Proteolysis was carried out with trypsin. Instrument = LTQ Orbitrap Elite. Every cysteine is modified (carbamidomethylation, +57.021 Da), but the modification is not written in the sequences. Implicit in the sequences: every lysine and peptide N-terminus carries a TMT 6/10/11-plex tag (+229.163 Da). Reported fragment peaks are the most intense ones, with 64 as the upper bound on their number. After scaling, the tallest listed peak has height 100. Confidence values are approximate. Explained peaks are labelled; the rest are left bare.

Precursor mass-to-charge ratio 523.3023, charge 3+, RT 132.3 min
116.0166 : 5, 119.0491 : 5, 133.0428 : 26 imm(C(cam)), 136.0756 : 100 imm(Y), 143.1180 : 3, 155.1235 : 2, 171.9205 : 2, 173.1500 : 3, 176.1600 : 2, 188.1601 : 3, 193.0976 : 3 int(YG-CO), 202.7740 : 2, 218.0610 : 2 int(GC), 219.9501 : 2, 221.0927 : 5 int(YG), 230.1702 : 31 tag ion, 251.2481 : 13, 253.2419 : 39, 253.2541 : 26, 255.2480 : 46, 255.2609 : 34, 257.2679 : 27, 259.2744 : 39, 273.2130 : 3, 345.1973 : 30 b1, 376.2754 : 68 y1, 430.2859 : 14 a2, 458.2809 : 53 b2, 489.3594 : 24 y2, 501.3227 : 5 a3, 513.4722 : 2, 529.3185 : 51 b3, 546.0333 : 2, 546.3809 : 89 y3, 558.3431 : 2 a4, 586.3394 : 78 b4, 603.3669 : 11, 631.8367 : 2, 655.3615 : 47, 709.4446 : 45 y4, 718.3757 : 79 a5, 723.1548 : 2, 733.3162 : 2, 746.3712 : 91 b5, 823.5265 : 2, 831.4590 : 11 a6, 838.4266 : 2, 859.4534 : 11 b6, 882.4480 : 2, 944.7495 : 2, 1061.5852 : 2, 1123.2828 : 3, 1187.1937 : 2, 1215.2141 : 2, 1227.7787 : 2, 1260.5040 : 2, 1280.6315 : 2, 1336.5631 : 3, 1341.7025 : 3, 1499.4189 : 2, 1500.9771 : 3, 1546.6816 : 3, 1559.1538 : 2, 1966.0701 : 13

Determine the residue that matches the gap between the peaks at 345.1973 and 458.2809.
Gap of 113.0836 observed, consistent with residue mass 113.0841 for leucine or isoleucine (L/I).

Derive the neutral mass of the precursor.
1566.885 Da, which is the difference m/z − 1.00728 multiplied by 3.

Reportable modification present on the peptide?
No, none to report.

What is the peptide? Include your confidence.
- DLAGCIYGLK (99%)

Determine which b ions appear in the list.
b1, b2, b3, b4, b5 and b6.

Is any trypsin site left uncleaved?
None were missed.